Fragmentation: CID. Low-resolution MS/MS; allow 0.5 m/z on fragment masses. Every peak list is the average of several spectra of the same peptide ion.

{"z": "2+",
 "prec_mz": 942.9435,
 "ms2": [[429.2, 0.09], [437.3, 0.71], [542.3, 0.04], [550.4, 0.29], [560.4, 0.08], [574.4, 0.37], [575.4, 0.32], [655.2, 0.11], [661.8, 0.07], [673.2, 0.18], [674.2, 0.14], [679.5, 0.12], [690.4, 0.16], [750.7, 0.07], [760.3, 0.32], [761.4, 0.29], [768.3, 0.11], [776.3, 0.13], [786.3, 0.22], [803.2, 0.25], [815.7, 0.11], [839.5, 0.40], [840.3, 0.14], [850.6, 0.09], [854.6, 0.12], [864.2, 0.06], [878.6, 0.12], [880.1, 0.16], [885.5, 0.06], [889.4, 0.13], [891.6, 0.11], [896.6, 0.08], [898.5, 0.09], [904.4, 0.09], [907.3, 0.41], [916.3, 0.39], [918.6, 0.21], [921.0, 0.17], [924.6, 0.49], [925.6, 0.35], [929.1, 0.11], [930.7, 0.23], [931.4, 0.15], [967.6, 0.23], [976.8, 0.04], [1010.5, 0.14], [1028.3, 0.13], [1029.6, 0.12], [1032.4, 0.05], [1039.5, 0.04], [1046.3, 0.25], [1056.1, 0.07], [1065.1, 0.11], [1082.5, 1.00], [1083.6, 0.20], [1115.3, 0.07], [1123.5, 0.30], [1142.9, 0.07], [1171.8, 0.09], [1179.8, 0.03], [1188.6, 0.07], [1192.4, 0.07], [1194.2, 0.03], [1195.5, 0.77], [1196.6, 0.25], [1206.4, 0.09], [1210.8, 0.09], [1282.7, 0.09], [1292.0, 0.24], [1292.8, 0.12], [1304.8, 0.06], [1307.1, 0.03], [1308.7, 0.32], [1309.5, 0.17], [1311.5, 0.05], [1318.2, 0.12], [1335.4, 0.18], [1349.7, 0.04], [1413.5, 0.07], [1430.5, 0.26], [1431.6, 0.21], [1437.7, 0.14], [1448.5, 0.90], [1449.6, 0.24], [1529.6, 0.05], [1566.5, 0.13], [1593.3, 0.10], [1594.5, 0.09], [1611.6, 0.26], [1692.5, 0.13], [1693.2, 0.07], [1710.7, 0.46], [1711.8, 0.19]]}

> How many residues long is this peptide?
It contains 15 residues.

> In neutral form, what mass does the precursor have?
Subtract 1.00728 from the m/z and multiply the result by 2: 1883.872 Da.

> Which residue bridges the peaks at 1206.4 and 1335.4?
The difference is 129.0, which corresponds to glutamate (E), residue mass 129.0.

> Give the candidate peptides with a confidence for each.
DFANEILDQC[Carbamidomethyl]EIYVR
Certainty: confident

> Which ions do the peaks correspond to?
437.3 is y3; 550.4 is y4; 673.2 is b6-NH3; 679.5 is y5; 690.4 is b6; 776.3 is y12 2+; 786.3 is b7-NH3; 803.2 is b7; 839.5 is y6; 885.5 is y14 2+; 967.6 is y7; 1028.3 is b9-H2O; 1046.3 is b9; 1082.5 is y8; 1083.6 is y8 isotope; 1188.6 is b10-H2O; 1195.5 is y9; 1196.6 is y9 isotope; 1206.4 is b10; 1308.7 is y10; 1309.5 is y10 isotope; 1335.4 is b11; 1430.5 is b12-H2O; 1431.6 is b12-H2O isotope; 1437.7 is y11; 1448.5 is b12; 1449.6 is b12 isotope; 1611.6 is b13; 1710.7 is b14; 1711.8 is b14 isotope

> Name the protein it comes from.
Nuclear cap-binding protein subunit 1 (cbc1, O14253), residues 198 to 212.

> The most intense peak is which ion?
The signal at m/z 1082.5 corresponds to y8, namely the last 8 residues (DQCEIYVR), charge 1+.

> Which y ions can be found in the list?
y3, y4, y5, y6, y7, y8, y9, y10, y11, y12 and y14.

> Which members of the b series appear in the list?
b6, b7, b9, b10, b11, b12, b13 and b14.